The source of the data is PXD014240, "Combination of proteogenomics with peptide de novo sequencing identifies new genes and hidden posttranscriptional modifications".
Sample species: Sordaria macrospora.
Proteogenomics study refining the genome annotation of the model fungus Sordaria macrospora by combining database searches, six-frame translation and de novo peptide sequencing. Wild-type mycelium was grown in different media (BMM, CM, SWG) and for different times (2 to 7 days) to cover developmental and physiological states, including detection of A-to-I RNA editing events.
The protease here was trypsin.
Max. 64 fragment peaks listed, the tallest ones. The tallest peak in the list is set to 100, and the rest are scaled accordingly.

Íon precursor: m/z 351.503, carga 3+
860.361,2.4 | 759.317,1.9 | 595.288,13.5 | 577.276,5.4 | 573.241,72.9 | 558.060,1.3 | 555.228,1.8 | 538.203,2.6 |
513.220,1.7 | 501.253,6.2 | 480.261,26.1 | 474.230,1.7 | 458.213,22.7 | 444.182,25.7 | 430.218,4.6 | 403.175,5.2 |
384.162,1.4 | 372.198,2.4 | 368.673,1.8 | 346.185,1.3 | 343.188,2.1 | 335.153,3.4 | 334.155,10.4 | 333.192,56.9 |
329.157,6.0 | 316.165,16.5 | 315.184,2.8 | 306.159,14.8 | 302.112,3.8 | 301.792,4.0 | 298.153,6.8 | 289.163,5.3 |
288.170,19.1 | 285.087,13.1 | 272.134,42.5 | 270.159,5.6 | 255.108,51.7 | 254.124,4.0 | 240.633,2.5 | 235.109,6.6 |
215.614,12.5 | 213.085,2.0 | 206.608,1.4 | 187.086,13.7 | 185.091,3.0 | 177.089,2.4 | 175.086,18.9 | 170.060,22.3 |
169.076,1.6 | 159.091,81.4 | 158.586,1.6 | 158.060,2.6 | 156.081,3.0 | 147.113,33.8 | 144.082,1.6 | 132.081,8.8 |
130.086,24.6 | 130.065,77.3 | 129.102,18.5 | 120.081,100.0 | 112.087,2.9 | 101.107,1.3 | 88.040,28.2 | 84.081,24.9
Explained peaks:
y(1) +K 147.113
y(2) +W 333.192
y(3) +F 480.261
y(3)++ 240.633
y(4) +D 595.288
b(2) +DR 272.134
b(3) +W 458.213
b(4) +D 573.241
y(1)-H2O 129.102
y(1)-NH3 130.086
y(2)-NH3 316.165
y(2)-NH3++ 158.586
y(4)-H2O 577.276
b(2)-H2O 254.124
b(2)-NH3 255.108
b(4)-H2O 555.228
a(1) 88.040
a(3) 430.218
WD internal 302.112
FW-CO internal 306.159
FW internal 334.155
RW internal 343.188
imm(K-NH3) 84.081
imm(K) 101.107
imm(R-NH3) 112.087
imm(F) 120.081
imm(W) 159.091
Top hit: DRWDFWK
P(correct): 0.99
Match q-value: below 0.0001
Protein's organism: Sordaria macrospora
Order not shown by the fragments: D1-R2